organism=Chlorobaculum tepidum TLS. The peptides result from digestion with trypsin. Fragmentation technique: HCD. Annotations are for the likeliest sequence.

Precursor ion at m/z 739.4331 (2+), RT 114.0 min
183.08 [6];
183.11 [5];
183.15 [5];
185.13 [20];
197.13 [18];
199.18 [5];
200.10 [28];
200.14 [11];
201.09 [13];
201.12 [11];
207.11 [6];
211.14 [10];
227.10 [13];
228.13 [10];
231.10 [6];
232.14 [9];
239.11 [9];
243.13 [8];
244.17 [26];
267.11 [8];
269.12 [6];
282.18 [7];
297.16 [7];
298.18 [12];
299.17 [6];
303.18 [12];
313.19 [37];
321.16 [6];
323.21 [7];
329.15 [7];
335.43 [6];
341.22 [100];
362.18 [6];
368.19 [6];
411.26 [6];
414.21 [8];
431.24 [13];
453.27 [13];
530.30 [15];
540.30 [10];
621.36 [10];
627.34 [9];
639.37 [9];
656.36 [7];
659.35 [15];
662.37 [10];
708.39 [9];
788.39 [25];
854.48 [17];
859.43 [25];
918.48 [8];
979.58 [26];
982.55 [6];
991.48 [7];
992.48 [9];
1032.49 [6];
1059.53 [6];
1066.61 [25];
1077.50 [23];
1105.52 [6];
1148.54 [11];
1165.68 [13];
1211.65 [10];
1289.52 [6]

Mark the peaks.
244.17 is y2 +PK, 341.22 is y3 +P, 656.36 is y6 +ESV, 979.58 is y9 +PLI, 1066.61 is y10 +S, 1165.68 is y11 +V, 185.13 is b2 +IA, 313.19 is b3 +Q, 323.21 is y3-H2O, 298.18 is internal SPL, 299.17 is internal AQV, 411.26 is internal SPLI, 453.27 is internal PLIE, 540.30 is internal PLIES, 639.37 is internal PLIESV

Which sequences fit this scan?
IAQVSPLIESVPPK (confidence 99%)